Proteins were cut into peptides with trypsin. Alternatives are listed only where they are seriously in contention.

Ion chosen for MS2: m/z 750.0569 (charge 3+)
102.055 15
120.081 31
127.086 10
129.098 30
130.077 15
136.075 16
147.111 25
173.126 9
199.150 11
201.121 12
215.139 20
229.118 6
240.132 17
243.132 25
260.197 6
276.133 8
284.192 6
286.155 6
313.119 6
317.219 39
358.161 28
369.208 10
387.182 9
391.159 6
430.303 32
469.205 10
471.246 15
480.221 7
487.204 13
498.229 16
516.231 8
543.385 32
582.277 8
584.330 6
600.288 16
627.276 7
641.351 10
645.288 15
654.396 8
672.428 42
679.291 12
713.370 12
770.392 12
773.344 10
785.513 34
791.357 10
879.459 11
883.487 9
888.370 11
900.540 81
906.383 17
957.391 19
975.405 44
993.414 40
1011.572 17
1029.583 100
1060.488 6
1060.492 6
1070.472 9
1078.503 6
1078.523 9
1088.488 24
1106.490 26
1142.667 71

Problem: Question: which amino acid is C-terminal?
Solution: Lysine, i.e. K.

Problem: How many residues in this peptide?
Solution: Number of residues: 19.

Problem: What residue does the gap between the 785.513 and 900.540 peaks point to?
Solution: The gap amounts to 115.027; the matching residue is aspartate (D) at residue mass 115.027.

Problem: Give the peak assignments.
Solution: 147.11: y1 | 260.20: y2 | 317.22: y3 | 430.30: y4 | 543.39: y5 | 672.43: y6 | 785.51: y7 | 900.54: y8 | 1029.58: y9 | 1142.67: y10 | 516.23: b4 | 791.36: b6 | 906.38: b7 | 993.41: b8 | 1106.49: b9 | 1011.57: y9-H2O | 240.13: b2-H2O | 645.29: b5-H2O | 773.34: b6-H2O | 888.37: b7-H2O | 975.41: b8-H2O | 1088.49: b9-H2O | 102.06: a1 | 1078.50: a9 | 215.14: internal LE-CO | 229.12: internal DL | 243.13: internal LE | 276.13: internal FQ | 358.16: internal LED | 391.16: internal FQD | 471.25: internal ILED | 487.20: internal EDLE | 120.08: imm(F)

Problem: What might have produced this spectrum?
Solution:
#1 EKEEFQDSILEDLELLGIK, secure, 99%

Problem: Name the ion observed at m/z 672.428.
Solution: m/z 672.428 corresponds to y6, i.e. the last 6 residues (ELLGIK), charge 1+.

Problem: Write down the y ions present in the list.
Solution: y1, y2, y3, y4, y5, y6, y7, y8, y9 and y10.

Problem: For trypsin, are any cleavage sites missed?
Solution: 1 altogether: after K2.